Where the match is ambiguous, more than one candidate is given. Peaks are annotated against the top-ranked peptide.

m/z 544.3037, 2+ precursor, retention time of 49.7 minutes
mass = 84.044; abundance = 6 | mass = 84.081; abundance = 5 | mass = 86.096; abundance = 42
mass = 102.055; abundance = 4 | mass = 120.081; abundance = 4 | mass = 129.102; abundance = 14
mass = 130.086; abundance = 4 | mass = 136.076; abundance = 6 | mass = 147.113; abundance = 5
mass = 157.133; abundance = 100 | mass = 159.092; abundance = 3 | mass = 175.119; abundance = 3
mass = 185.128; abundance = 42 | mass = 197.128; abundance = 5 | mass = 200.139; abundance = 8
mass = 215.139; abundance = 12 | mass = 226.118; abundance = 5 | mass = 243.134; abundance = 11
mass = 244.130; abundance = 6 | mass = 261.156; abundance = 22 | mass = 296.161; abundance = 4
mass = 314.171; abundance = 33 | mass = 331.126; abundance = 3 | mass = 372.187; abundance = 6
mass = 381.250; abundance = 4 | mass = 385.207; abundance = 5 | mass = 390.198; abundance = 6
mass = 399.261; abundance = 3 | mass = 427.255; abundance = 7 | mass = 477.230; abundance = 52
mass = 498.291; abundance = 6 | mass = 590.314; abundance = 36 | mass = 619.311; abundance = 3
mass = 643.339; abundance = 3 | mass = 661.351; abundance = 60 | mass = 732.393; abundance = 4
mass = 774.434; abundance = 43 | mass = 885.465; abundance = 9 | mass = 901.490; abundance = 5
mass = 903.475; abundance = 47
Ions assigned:
84.04	Imm-E-H2O
84.08	Imm-K-NH3
86.10	Imm-L/I
102.06	Imm-E
129.10	y1-H2O
130.09	y1-NH3
147.11	y1
157.13	a2
185.13	b2
215.14	int(LE-CO)
243.13	int(LE)
244.13	y2-NH3
261.16	y2
296.16	b3-H2O
314.17	b3
331.13	int(SEN)
372.19	y3-H2O
390.20	y3
399.26	a4
427.26	b4
477.23	y4
498.29	b5
590.31	y5
643.34	y6-H2O
661.35	y6
774.43	y7
885.47	y8-H2O
903.48	y8
Rank 1: ALELAISENK, 99%
Error: +0.7 ppm
Matched intensity: 91%
Backbone bonds with an ion: 8 of 9
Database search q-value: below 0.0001
Precursor neutral mass: 1086.593 Da
Order not shown by the fragments: A1-L2

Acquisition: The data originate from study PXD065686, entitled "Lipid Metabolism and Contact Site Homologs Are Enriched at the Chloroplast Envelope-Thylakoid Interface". This one is from Lathyrus oleraceus. Sample details: material: chloroplast membrane fraction; extract: sucrose gradient membrane fraction, in-gel tryptic digest. Proteolysis: trypsin. Analysis was carried out on Orbitrap Eclipse.